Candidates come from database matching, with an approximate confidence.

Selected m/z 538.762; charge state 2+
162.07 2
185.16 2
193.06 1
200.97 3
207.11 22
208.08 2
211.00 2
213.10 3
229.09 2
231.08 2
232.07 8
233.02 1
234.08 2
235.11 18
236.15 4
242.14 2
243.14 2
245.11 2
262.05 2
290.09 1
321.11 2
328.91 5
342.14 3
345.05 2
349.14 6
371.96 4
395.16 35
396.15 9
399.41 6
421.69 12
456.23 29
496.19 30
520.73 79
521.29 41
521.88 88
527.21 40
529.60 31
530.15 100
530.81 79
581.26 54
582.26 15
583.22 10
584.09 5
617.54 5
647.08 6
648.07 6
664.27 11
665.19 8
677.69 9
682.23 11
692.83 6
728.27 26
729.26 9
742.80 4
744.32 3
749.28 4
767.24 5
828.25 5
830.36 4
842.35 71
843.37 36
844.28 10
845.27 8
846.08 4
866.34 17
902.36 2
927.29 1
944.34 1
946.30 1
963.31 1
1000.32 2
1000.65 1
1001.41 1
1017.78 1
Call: SFNFSVYGR (0.99)
Modified residues: none
Elemental formula: C50H69N13O14
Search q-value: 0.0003
Protein match: Golgi apparatus membrane protein TVP18 (TVP18, Q04767)
Taxon: Saccharomyces cerevisiae
Residues whose order the peaks leave open: S1-F2
Assignments:
530.15,prec-H2O++
842.35,y7
581.26,y5
843.37,y7 isotope
395.16,y3
496.19,b4
728.27,y6
207.11,a2
235.11,b2
582.26,y5 isotope
421.69,y7++
682.23,b6
664.27,b6-H2O
583.22,b5
729.26,y6 isotope
396.15,y3 isotope
232.07,y2
349.14,b3
828.25,b7-NH3
584.09,b5 isotope
902.36,b8

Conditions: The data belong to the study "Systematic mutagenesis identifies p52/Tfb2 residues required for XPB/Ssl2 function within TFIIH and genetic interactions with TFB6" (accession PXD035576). The material is from Saccharomyces cerevisiae. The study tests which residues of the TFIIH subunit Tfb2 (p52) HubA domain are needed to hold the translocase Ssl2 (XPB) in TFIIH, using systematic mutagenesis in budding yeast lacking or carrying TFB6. Conditions of this sample: material: Rad3-protein A immunoprecipitate (TFIIH) from whole-cell extract; medium: CSM minus leucine; extract: IgG pull-down, TEV elution, trypsin digest. enzyme=trypsin. MS/MS acquired on Orbitrap Eclipse. Fragments were measured at unit resolution, so match them within 0.5 m/z.